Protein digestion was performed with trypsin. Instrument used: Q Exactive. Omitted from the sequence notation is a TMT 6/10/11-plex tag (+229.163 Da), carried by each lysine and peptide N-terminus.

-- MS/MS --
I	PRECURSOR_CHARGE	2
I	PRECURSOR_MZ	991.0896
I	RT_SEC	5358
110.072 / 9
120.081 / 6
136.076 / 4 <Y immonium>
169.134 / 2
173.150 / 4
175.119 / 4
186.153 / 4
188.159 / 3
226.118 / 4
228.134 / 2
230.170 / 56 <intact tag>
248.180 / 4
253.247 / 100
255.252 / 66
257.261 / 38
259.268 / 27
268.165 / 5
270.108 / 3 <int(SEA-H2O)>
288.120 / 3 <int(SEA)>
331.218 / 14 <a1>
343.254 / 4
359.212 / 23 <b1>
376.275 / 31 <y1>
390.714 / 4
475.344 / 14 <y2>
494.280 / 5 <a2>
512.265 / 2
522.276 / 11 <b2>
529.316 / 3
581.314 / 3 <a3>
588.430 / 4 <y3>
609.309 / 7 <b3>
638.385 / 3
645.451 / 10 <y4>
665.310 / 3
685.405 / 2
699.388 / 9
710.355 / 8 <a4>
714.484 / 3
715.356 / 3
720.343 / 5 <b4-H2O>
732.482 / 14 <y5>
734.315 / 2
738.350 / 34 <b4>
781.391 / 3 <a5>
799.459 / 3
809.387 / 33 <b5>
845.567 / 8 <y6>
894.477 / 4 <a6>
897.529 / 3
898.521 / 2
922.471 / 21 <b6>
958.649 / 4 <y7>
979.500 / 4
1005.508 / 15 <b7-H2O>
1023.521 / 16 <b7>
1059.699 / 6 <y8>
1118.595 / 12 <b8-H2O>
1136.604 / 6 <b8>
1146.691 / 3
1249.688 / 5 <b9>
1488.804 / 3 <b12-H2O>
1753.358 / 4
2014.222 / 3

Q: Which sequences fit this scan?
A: EYSEALTLLSGLVK
Reliability: firm

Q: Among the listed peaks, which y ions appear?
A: y1, y2, y3, y4, y5, y6, y7 and y8.

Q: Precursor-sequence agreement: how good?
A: The expected m/z is 991.0847, making the error +4.9 ppm.

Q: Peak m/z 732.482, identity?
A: What appears at m/z 732.482 is y5, namely the last 5 residues (SGLVK), charge 1+.

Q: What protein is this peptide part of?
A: 26S proteasome regulatory subunit rpn6 (KIW84_050854, A0A9D4WII6, Pisum sativum), residues 142 to 155.